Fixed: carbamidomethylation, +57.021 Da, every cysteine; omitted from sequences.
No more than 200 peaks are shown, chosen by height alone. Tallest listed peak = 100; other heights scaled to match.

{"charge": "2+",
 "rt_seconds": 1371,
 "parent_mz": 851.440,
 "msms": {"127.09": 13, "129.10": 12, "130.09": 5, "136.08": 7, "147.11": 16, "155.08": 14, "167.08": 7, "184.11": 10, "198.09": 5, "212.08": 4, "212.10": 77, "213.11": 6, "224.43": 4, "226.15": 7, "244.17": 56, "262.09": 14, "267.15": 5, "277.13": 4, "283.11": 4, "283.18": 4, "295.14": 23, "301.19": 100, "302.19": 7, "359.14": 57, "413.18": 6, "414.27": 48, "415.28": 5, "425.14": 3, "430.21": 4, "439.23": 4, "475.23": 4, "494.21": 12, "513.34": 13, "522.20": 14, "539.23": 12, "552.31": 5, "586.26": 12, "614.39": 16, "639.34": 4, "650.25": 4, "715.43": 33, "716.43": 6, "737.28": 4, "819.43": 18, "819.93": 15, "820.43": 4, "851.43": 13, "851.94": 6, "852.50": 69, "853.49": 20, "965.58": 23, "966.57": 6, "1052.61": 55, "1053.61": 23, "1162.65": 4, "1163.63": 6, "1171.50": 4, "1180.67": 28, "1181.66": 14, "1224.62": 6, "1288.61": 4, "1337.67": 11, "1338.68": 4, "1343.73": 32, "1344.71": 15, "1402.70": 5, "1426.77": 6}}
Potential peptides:
1) PNM(+15.99)YQSLHTTVIGPK (confidence 99%)
Modifications: oxidation on M3 | Formula: C75H120N20O23S | Monoisotopic mass: 1700.8556 Da | Explained intensity: 76% | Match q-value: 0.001 | Protein: GTP pyrophosphokinase (relA, O54408) | Residues: 305-319 | Protein's organism: Bacillus subtilis | Neutral mass: 1700.865 Da | Order not fixed by the main ion series: P1-N2, L7-H8
Ions assigned:
147.11 → y1+
244.17 → y2+
301.19 → y3+
414.27 → y4+
513.34 → y5+
614.39 → y6+
715.43 → y7+
965.58 → y9+
1052.61 → y10+
1180.67 → y11+
1343.73 → y12+
212.10 → b2+
359.14 → b3+
522.20 → b4+
650.25 → b5+
1288.61 → b11+
129.10 → y1-H2O+
130.09 → y1-NH3+
226.15 → y2-H2O+
283.18 → y3-H2O+
1162.65 → y11-H2O+
1163.63 → y11-NH3+
1426.77 → y13-CH4SO+
295.14 → b3-CH4SO+
586.26 → b10-H2O++
184.11 → a2+
494.21 → a4+
851.43 → precursor++
127.09 → int GP-CO
155.08 → int GP
262.09 → int NM(+15.99)
439.23 → int SLHT
136.08 → imm(Y)
213.11 → b2+ iso1
302.19 → y3+ iso1
415.28 → y4+ iso1
716.43 → y7+ iso1
851.94 → precursor++ iso1
1053.61 → y10+ iso1
1181.66 → y11+ iso1

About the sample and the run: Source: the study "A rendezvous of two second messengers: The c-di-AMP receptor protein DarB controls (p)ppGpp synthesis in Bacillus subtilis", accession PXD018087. organism=Bacillus subtilis subsp. subtilis str. 168. The study sought binding partners of the c-di-AMP receptor protein DarB in Bacillus subtilis. His-tagged DarB immobilised on a Ni-NTA column was incubated with B. subtilis crude extract, with an empty vector column as control. In vivo, Strep-tagged DarB or an empty vector was enriched from cells grown at low or high potassium, and co-eluting proteins were identified by LC-MS/MS of gel bands. The sample: strain: 168; material: affinity pull-down eluate; extract: SDS-PAGE gel band, in-gel trypsin digest. Peptides were produced with trypsin as the protease. The technique used to fragment the peptides was HCD.